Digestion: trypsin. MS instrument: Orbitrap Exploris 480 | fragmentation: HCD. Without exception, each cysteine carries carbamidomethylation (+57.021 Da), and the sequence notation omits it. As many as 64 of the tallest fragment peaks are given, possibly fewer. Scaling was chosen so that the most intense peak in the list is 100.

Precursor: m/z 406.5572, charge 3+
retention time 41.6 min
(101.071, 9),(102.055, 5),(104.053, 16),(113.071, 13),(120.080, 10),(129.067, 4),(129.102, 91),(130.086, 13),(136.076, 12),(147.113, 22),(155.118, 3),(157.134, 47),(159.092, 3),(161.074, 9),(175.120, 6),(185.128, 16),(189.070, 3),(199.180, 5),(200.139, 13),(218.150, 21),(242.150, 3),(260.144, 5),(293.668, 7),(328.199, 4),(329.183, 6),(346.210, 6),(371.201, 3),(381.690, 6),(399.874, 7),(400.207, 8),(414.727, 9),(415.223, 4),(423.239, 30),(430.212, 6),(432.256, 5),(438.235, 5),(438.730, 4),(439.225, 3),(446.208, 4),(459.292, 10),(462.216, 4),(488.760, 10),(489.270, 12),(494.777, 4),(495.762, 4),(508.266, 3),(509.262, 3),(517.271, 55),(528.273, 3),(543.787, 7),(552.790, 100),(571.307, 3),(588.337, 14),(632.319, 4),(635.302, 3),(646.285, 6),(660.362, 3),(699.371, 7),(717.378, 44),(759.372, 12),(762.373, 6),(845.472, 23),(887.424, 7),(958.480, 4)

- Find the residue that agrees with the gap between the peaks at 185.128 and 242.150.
  Gap of 57.022 observed, consistent with residue mass 57.021 for glycine (G).

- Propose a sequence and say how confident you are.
  1) LAGMKEELQAK (0.99)

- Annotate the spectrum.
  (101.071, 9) Imm-Q,(102.055, 5) Imm-E,(104.053, 16) Imm-M,(113.071, 13) none,(120.080, 10) none,(129.067, 4) internal-AG,(129.102, 91) y1-H2O,(130.086, 13) y1-NH3,(136.076, 12) none,(147.113, 22) y1,(155.118, 3) none,(157.134, 47) a2,(159.092, 3) none,(161.074, 9) internal-GM-CO,(175.120, 6) none,(185.128, 16) b2,(189.070, 3) internal-GM,(199.180, 5) none,(200.139, 13) y2-H2O,(218.150, 21) y2,(242.150, 3) b3,(260.144, 5) internal-MK,(293.668, 7) none,(328.199, 4) y3-H2O,(329.183, 6) y3-NH3,(346.210, 6) y3,(371.201, 3) none,(381.690, 6) none,(399.874, 7) none,(400.207, 8) none,(414.727, 9) y7-NH3^2,(415.223, 4) none,(423.239, 30) y7^2,(430.212, 6) none,(432.256, 5) none,(438.235, 5) none,(438.730, 4) none,(439.225, 3) none,(446.208, 4) internal-GMKE,(459.292, 10) y4,(462.216, 4) none,(488.760, 10) y8^2,(489.270, 12) none,(494.777, 4) none,(495.762, 4) none,(508.266, 3) y9-H2O^2,(509.262, 3) none,(517.271, 55) y9^2,(528.273, 3) none,(543.787, 7) y10-H2O^2,(552.790, 100) y10^2,(571.307, 3) y5-NH3,(588.337, 14) y5,(632.319, 4) none,(635.302, 3) none,(646.285, 6) none,(660.362, 3) none,(699.371, 7) y6-H2O,(717.378, 44) y6,(759.372, 12) b7,(762.373, 6) none,(845.472, 23) y7,(887.424, 7) none,(958.480, 4) none

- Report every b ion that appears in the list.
  b2, b3 and b7.